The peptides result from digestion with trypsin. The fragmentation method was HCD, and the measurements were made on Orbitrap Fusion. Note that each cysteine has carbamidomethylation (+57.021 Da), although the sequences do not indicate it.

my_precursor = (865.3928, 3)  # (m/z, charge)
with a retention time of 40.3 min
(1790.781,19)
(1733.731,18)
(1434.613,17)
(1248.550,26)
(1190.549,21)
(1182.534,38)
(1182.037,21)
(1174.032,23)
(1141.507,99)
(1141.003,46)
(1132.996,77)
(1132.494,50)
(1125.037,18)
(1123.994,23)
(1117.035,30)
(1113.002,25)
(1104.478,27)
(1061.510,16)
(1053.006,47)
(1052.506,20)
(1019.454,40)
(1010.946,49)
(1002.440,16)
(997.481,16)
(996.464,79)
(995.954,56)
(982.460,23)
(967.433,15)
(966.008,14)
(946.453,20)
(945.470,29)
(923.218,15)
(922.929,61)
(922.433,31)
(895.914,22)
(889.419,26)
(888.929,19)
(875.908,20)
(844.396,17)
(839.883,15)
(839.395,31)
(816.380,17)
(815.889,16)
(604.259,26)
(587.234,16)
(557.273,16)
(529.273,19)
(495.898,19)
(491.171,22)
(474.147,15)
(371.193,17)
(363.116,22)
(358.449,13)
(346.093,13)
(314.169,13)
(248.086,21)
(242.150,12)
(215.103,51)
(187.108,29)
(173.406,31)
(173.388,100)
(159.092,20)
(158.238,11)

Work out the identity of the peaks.
248.086: y2, 363.116: y3, 491.171: y4, 604.259: y5, 875.908: y14++, 1019.454: y17++, 1141.003: y19++, 1190.549: y20++, 215.103: b2, 314.169: b3, 371.193: b4, 557.273: b5, 844.396: b8, 1141.507: b11, 922.433: b16++, 995.954: b17++, 1052.506: b18++, 1174.032: b20++, 346.093: y3-NH3, 474.147: y4-NH3, 587.234: y5-NH3, 1733.731: y14-NH3, 967.433: y16-NH3++, 1010.946: y17-NH3++, 1132.494: y19-NH3++, 1182.037: y20-NH3++, 187.108: a2, 242.150: int LQ, 159.092: immonium W, 922.929: b16++ M+1, 996.464: b17++ M+1, 1053.006: b18++ M+1, 1132.996: y19-NH3++ M+1, 1182.534: y20-NH3++ M+1

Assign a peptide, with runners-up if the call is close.
VDVGWSEAPEAHHWELFLQDND
How sure: 0.99
Lower-ranked matches: none close

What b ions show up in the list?
b2, b3, b4, b5, b8, b11, b16, b17, b18 and b20.

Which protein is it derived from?
Uncharacterized protein (FEAC_01460, A0A0D8FYK0), residues 15 to 36.

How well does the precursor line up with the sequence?
From the calculated m/z, 865.3909, an error of +2.2 ppm follows.